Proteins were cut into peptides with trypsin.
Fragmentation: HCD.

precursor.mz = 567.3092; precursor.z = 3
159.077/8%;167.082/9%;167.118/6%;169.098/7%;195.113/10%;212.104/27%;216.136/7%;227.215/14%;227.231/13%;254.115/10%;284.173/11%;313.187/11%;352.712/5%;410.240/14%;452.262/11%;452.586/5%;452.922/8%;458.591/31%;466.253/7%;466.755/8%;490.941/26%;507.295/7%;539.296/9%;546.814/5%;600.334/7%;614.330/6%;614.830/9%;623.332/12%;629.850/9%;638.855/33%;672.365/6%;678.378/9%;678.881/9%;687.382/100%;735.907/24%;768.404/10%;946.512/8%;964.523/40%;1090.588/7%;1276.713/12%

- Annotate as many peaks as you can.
  284.17 → y2 +HK
452.26 → y4 +PA
539.30 → y5 +S
768.40 → y7 +TQ
964.52 → y9 +PV
546.81 → y10++ +K
1276.71 → y12 +PS
638.86 → y12++
687.38 → y13++ +P
735.91 → y14++ +P
490.94 → y14+++
159.08 → b2 +AS
946.51 → y9-H2O
629.85 → y12-H2O++
678.38 → y13-H2O++
212.10 → b3-H2O
167.12 → internal PP-CO
169.10 → internal AP
195.11 → internal PP
216.14 → internal SK
313.19 → internal PSK
410.24 → internal PPSK
507.30 → internal PPPSK
678.88 → y13-H2O++ isotope

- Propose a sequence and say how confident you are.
  - ASAPPPSKPVTQSPAHK, probability 99%